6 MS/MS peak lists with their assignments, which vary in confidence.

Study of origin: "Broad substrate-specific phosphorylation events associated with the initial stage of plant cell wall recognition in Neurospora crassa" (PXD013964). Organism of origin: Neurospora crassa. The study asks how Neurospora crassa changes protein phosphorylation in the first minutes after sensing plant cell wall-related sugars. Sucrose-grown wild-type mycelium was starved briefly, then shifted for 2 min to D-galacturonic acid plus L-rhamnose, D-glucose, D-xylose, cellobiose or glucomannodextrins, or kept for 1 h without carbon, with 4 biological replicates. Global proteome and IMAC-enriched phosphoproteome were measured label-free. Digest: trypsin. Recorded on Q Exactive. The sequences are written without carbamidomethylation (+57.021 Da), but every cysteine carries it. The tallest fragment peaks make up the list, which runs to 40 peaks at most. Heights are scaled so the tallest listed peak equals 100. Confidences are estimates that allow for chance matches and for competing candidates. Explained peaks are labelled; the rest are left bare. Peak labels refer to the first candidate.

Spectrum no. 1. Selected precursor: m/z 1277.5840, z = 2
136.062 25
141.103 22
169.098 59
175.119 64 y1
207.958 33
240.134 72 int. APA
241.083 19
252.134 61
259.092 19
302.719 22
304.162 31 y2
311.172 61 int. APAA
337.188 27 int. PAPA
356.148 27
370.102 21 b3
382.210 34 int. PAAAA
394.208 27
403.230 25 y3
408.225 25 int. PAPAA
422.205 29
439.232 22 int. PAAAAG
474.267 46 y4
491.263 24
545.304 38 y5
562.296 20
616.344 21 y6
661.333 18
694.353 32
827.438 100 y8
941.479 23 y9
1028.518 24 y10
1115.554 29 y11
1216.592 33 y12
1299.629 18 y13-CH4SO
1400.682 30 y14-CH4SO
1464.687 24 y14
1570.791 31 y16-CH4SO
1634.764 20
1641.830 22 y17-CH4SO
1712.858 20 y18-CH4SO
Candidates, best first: {"TST[+79.9663]PAPAAAAGLTM[+15.9949]TSSNPNAAAVER via the M+1 peak": "low, 60%", "TS[+79.9663]TPAPAAAAGLTM[+15.9949]TSSNPNAAAVER via the M+1 peak": "very low, 30%", "T[+79.9663]STPAPAAAAGLTM[+15.9949]TSSNPNAAAVER via the M+1 peak": "very low, 10%"}
From protein: 3-hydroxy-3-methylglutaryl coenzyme A reductase (NCU00712, Q7SET4)

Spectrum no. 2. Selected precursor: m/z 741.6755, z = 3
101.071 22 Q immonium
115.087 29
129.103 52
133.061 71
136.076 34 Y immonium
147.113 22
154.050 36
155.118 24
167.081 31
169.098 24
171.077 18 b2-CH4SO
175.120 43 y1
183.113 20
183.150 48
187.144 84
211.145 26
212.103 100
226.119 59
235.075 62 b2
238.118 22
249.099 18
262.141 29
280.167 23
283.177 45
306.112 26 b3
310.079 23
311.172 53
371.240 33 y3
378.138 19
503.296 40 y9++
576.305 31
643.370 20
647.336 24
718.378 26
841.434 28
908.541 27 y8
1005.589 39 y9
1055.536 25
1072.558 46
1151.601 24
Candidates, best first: {"SM[+15.9949]APSAPQ[+0.9840]S[+79.9663]YTPPIQAQPVR": "very low, 30%", "SM[+15.9949]APSAPQSY[+79.9663]TPPIQAQPVR via the M+1 peak": "very low, 5%", "SM[+15.9949]APSAPQSYT[+79.9663]PPIQAQPVR via the M+1 peak": "very low, 5%", "SM[+15.9949]APSAPQS[+79.9663]YTPPIQAQPVR via the M+1 peak": "very low, 5%", "none of these": "low, 55%"}

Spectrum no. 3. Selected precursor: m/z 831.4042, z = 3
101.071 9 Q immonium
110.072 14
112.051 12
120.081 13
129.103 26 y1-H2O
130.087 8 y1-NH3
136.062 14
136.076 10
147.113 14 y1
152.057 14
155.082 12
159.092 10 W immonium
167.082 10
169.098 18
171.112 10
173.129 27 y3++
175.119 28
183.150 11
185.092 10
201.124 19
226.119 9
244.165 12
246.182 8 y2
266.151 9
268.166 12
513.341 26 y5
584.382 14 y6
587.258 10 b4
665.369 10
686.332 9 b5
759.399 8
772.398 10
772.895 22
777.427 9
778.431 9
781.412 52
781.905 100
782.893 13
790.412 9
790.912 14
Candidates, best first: {"WEDRVPSNQSATGS[+79.9663]QAIAPAVVK via the M+1 peak": "very low, 35%", "WEDRVPSNQSAT[+79.9663]GSQAIAPAVVK via the M+1 peak": "very low, 20%", "WEDRVPSNQS[+79.9663]ATGSQAIAPAVVK via the M+1 peak": "very low, 20%", "WEDRVPS[+79.9663]NQSATGSQAIAPAVVK via the M+1 peak": "very low, 15%"}
From protein: Protein phosphatase 2C isoform beta (NCU00434, Q7RXS5)

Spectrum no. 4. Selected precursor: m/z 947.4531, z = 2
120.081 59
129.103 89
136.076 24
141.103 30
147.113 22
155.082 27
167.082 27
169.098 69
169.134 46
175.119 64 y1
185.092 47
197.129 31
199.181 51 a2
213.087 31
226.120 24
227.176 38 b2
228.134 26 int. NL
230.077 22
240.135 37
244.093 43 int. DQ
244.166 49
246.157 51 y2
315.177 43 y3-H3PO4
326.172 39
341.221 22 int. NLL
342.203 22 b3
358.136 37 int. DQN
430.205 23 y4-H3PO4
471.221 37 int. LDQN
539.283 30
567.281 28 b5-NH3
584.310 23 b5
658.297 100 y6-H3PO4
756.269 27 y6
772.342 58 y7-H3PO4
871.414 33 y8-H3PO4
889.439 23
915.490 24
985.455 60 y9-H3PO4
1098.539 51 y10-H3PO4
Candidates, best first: {"LLDQNLLNVNPMDS[+79.9663]AR via the M+1 peak": "very high, 99%"}
Formula: C76H130N23O29PS
Backbone bonds with an ion: 6 of 15
From protein: UDP-galactose transporter Gms1 (NCU09792, Q7S601)
Stretches of unproven order: Q4-N5, L6-N10, P11-S14

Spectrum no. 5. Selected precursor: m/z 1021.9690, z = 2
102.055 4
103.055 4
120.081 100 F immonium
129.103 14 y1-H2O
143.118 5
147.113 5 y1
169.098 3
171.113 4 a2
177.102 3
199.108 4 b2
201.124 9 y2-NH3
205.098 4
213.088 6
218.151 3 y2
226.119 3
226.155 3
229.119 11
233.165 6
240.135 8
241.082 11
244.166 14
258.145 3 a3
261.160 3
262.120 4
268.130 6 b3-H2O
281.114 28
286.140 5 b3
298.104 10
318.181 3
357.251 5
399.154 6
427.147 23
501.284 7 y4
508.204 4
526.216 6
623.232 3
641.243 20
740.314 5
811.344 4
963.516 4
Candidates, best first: {"TPSIQS[+79.9663]PQMDTGAFPWAK via the M+1 peak": "very low, 35%", "TPSIQSPQMDT[+79.9663]GAFPWAK via the M+1 peak": "very low, 15%", "IGDEY[+79.9663]FTFLTKCKDPK via the M+1 peak": "very low, 10%", "none of these": "low, 40%"}

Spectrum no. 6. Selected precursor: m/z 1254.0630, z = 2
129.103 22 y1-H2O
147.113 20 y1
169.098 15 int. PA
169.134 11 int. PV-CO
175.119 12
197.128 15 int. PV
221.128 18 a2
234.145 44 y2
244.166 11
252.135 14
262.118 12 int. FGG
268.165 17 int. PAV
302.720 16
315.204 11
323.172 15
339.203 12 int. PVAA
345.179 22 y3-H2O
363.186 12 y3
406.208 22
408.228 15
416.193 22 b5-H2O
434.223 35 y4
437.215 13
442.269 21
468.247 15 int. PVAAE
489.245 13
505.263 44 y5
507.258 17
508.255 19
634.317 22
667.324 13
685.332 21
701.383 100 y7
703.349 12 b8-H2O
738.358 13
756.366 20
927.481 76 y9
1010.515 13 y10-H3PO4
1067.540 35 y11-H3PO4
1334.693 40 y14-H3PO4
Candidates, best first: {"TFGGASSLATT[+79.9663]PAVGT[+79.9663]PEPVAAESK via the M+1 peak": "very low, 25%", "T[+79.9663]FGGASSLATTPAVGT[+79.9663]PEPVAAESK via the M+1 peak": "very low, 20%", "TFGGASS[+79.9663]LATTPAVGT[+79.9663]PEPVAAESK via the M+1 peak": "very low, 20%", "TFGGAS[+79.9663]SLATTPAVGT[+79.9663]PEPVAAESK via the M+1 peak": "very low, 15%", "none of these": "very low, 20%"}